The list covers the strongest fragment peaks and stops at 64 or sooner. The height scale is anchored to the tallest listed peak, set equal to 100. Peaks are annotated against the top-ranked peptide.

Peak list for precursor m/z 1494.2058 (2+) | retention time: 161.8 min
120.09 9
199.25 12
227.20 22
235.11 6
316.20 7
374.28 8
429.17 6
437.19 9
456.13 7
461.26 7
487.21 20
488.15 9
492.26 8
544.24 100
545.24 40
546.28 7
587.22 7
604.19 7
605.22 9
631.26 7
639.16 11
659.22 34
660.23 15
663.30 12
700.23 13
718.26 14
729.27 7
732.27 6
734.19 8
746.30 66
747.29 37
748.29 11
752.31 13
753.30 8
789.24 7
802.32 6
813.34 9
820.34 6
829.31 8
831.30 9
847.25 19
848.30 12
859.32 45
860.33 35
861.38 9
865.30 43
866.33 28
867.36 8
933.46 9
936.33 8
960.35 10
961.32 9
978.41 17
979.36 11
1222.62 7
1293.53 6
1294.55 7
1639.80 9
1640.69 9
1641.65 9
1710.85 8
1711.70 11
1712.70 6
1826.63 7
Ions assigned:
120.09 → F immonium
199.25 → a2
227.20 → b2
374.28 → b3
461.26 → b4
487.21 → y4
488.15 → y4 iso1
544.24 → y5
545.24 → y5 iso1
659.22 → y6
660.23 → y6 iso1
663.30 → b6
729.27 → y7-NH3
732.27 → b7-H2O
746.30 → y7
747.29 → y7 iso1
820.34 → y14(2+)
847.25 → b8-H2O
848.30 → b8-H2O iso1
859.32 → y8
865.30 → b8
866.33 → b8 iso1
960.35 → b9-H2O
978.41 → b9
979.36 → b9 iso1
1222.62 → y11
1293.53 → y12
1639.80 → y14
1640.69 → y14 iso1
1710.85 → y15
Proposed peptides:
1. LLFSSDSDLLADAC[+57.0215]WALSYLSDGPNEK, 0.99
PTMs: carbamidomethylation on C14
Chemical formula: C132H199N31O46S
Calculated monoisotopic mass: 2986.3906 Da
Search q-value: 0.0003
Protein: Importin subunit alpha-7 (Kpna6, O35345)
Neutral mass: 2986.397 Da
Order not fixed by the main ion series: S5-D6, S7-D8, L10-D12, C14-W15, L17-Y19, P24-K27

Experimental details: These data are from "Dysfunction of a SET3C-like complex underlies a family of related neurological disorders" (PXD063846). Sample: Mus musculus. Sample conditions: material: cells; treatment: bait: wild-type EGFP-ANKRD11. Enzymatic digestion was performed using trypsin. Precursors were fragmented using HCD. Fragment tolerance: 0.5 m/z.